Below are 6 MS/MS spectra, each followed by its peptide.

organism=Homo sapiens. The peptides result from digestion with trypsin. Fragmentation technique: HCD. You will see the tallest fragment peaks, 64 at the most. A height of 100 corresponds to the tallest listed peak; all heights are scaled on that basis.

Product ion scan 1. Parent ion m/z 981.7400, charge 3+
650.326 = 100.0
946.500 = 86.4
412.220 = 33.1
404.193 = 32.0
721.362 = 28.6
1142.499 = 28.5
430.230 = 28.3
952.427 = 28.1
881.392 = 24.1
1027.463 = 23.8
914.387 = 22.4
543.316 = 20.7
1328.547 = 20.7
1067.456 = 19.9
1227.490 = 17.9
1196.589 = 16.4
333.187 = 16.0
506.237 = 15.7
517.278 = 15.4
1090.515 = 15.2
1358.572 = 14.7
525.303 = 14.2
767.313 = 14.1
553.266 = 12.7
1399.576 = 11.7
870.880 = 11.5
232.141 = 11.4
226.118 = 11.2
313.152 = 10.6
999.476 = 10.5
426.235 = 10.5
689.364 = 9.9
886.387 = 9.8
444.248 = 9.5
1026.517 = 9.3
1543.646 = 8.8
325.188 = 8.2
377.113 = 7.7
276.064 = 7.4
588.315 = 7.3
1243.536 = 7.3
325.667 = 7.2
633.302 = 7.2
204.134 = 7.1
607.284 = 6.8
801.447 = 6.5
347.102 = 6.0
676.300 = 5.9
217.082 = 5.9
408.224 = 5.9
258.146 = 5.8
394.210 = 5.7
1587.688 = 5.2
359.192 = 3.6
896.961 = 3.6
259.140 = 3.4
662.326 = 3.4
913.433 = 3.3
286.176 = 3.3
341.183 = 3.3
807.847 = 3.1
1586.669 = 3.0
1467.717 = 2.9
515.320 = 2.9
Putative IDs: {"RFSDTC[Carbamidomethyl]FLDTDGQATC[Carbamidomethyl]DAC[Carbamidomethyl]APGYTGR with an M+1 precursor": "90%"}
Peaks accounted for: 217.082 is int. DT; 226.118 is int. APG; 232.141 is y2; 276.064 is int. C[Carbamidomethyl]D; 325.667 is y6^2; 333.187 is y3; 347.102 is int. C[Carbamidomethyl]DA; 377.113 is int. DTC[Carbamidomethyl]; 506.237 is b4; 553.266 is y5; 607.284 is b5; 633.302 is y6-NH3; 650.326 is y6; 721.362 is y7; 767.313 is b6; 807.847 is b14^2; 881.392 is y8; 886.387 is a7; 914.387 is b7; 952.427 is y9; 999.476 is a8; 1027.463 is b8; 1067.456 is y10; 1142.499 is b9; 1227.490 is y11; 1243.536 is b10; 1328.547 is y12; 1358.572 is b11; 1399.576 is y13; 1543.646 is b13

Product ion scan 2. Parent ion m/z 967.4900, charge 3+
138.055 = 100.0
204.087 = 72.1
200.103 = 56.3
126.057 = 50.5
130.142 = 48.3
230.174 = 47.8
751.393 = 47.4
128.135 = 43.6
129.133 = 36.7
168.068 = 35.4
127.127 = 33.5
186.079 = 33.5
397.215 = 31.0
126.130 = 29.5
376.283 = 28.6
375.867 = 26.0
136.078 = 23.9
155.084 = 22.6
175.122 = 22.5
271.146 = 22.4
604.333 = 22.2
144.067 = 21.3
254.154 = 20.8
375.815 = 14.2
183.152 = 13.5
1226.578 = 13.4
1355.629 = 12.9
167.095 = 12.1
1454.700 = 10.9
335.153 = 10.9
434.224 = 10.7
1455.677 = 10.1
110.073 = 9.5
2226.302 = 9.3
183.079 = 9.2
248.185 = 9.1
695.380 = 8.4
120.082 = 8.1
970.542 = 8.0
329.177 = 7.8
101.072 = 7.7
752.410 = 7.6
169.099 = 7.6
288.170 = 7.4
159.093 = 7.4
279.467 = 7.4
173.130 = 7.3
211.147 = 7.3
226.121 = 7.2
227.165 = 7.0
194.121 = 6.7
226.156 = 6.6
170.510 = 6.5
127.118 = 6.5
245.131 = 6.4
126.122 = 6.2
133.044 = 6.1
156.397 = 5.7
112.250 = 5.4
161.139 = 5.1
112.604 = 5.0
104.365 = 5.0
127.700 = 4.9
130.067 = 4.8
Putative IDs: {"AQAQPGVPLGELGQVVEC[Carbamidomethyl]SLDFGLVC[Carbamidomethyl]R with an M+1 precursor": "90%"}
Peaks accounted for: 101.072 is imm Q; 120.082 is imm F; 133.044 is imm C(cam); 175.122 is y1; 183.079 is b2-NH3; 200.103 is b2; 271.146 is b3; 335.153 is y2; 434.224 is y3; 604.333 is y5; 751.393 is y6; 1226.578 is y10; 1355.629 is y11; 1454.700 is y12

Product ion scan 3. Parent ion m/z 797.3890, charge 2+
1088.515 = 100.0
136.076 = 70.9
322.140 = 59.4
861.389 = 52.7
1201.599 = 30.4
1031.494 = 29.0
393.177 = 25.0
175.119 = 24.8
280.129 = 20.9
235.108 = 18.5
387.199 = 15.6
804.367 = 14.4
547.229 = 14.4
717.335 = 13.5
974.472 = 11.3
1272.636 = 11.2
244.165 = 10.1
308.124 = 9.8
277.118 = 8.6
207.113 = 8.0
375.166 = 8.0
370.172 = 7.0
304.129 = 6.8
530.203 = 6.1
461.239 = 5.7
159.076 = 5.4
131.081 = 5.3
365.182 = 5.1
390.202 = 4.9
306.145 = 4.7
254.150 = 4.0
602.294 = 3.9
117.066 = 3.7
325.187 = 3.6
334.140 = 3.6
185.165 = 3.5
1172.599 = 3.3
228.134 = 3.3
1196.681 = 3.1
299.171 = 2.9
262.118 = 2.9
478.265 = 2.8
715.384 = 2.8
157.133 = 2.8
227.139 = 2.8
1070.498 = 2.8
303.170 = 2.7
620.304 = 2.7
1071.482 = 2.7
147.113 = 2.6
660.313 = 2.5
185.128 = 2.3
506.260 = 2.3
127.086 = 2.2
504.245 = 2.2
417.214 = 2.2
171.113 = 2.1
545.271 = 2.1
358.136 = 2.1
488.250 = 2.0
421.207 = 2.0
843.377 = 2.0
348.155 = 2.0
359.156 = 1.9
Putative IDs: {"SAYALGGLGSGIC[Carbamidomethyl]PN[Deamidated]R": "99%"}
Peaks accounted for: 131.081 is a2; 136.076 is imm Y; 157.133 is int. AL-CO; 159.076 is b2; 171.113 is int. LG; 175.119 is y1; 185.128 is int. AL; 207.113 is int. AY-CO; 228.134 is int. LGG; 235.108 is int. AY; 299.171 is int. ALGG; 304.129 is b3-H2O; 306.145 is int. AYA; 322.140 is b3; 365.182 is a4; 370.172 is y3-NH3; 375.166 is b4-H2O; 387.199 is y3; 393.177 is b4; 478.265 is a5; 488.250 is b5-H2O; 506.260 is b5; 530.203 is y4-NH3; 545.271 is b6-H2O; 547.229 is y4; 602.294 is b7-H2O; 620.304 is b7; 660.313 is y5; 715.384 is b8-H2O; 717.335 is y6; 804.367 is y7; 843.377 is y8-H2O; 861.389 is y8; 974.472 is y9; 1031.494 is y10; 1070.498 is y11-H2O; 1071.482 is y11-NH3; 1088.515 is y11; 1201.599 is y12; 1272.636 is y13

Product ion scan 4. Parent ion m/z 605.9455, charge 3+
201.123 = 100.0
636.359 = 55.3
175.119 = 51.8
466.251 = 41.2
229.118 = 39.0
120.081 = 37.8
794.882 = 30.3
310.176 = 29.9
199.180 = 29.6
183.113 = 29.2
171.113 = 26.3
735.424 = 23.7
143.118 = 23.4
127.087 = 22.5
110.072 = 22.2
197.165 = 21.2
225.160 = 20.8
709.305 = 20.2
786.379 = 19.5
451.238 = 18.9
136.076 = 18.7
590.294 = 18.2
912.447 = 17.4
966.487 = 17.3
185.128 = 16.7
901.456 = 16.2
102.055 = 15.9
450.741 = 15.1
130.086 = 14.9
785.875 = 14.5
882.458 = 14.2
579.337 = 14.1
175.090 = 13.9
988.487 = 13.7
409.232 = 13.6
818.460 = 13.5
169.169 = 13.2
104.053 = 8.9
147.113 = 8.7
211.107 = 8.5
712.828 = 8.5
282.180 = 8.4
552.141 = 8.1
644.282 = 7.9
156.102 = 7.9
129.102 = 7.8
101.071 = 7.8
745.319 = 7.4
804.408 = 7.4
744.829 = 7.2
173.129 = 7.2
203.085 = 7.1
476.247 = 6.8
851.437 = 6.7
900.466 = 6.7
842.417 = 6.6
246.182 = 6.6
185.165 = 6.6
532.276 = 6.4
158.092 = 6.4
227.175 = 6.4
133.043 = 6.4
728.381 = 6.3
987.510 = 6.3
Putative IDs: {"EVVAMDC[Carbamidomethyl]EM[Oxidation]VGLGPHR": "90%", "EVVAM[Oxidation]DC[Carbamidomethyl]EMVGLGPHR": "5%"}
The site of the modification is ambiguous.
Peaks accounted for (top candidate): 102.055 is a1; 104.053 is imm M; 110.072 is imm H; 133.043 is imm C(cam); 143.118 is int. VA-CO; 158.092 is y1-NH3; 171.113 is int. VA; 175.090 is int. AM-CO; 175.119 is y1; 201.123 is a2; 203.085 is int. AM; 211.107 is b2-H2O; 229.118 is b2; 310.176 is b3-H2O; 409.232 is y3; 466.251 is y4; 552.141 is int. DC[Carbamidomethyl]EM[Oxidation]; 579.337 is y5; 636.359 is y6; 709.305 is y12^2; 712.828 is y13-CH4SO^2; 735.424 is y7; 744.829 is y13^2; 818.460 is y8-CH4SO; 882.458 is y8

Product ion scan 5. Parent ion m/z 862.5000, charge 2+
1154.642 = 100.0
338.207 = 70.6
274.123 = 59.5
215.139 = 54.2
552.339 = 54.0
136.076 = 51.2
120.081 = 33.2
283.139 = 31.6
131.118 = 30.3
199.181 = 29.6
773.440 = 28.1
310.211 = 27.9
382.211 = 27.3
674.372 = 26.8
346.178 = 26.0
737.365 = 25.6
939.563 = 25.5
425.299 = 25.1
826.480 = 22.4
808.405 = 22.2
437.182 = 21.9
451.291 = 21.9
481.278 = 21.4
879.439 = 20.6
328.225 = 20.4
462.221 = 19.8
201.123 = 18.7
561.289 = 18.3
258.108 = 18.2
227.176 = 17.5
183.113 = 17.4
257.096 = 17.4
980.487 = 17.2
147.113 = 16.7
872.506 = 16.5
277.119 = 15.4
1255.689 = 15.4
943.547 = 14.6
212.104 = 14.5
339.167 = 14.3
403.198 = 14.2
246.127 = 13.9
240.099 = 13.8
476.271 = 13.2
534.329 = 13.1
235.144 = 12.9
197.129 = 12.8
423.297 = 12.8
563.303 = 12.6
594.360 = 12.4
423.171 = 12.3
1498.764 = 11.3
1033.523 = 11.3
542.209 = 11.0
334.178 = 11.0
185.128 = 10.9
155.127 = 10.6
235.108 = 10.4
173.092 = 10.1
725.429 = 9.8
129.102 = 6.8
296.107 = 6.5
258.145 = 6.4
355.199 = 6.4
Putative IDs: {"Q[Deamidated]LLLTPNAVVIVEDAK": "90%", "QLLLTPNAVVIVEDAK with an M+1 precursor": "10%"}
The 1 Da shift has two readings: isotope or deamidation.
Peaks accounted for (top candidate): 129.102 is y1-H2O; 147.113 is y1; 201.123 is y2-NH3; 215.139 is a2; 283.139 is int. PNA; 328.225 is a3; 338.207 is b3-H2O; 382.211 is int. PNAV; 451.291 is b4-H2O; 462.221 is y4; 481.278 is int. PNAVV; 552.339 is b5-H2O; 561.289 is y5; 594.360 is int. PNAVVI; 674.372 is y6; 773.440 is y7; 872.506 is y8; 943.547 is y9; 1154.642 is y11; 1255.689 is y12

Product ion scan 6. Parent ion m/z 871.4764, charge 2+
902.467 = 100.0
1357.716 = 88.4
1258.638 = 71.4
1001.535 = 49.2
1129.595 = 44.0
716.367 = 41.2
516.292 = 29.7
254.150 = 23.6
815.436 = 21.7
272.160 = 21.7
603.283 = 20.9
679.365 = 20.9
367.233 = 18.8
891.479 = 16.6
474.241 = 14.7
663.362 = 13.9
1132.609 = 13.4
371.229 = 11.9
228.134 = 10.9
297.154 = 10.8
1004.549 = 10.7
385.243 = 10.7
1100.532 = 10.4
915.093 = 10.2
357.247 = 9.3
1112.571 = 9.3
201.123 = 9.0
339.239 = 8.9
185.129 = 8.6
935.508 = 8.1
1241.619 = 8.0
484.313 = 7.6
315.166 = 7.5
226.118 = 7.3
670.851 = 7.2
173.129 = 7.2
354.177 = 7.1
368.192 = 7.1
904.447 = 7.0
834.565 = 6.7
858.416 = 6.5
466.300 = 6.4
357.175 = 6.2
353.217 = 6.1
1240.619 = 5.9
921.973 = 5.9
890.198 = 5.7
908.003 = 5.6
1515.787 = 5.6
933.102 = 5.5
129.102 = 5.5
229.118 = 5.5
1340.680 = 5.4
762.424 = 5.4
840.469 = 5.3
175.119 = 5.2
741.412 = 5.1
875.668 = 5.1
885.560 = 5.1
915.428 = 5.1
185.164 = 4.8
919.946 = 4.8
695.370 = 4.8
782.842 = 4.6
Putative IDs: {"LASIVEQVSVLQ[Deamidated]NQGR": "98%"}
Peaks accounted for: 173.129 is int. SI-CO; 175.119 is y1; 185.129 is b2; 201.123 is int. SI; 228.134 is int. QV; 229.118 is int. VE; 254.150 is b3-H2O; 272.160 is b3; 297.154 is int. QVS-H2O; 315.166 is int. QVS; 357.175 is int. VEQ; 357.247 is a4; 367.233 is b4-H2O; 371.229 is int. ASIV; 385.243 is b4; 466.300 is b5-H2O; 474.241 is y4; 484.313 is b5; 603.283 is y5; 716.367 is y6; 741.412 is b7; 815.436 is y7; 902.467 is y8; 1001.535 is y9; 1112.571 is y10-NH3; 1129.595 is y10; 1240.619 is y11-H2O; 1241.619 is y11-NH3; 1258.638 is y11; 1340.680 is y12-NH3; 1357.716 is y12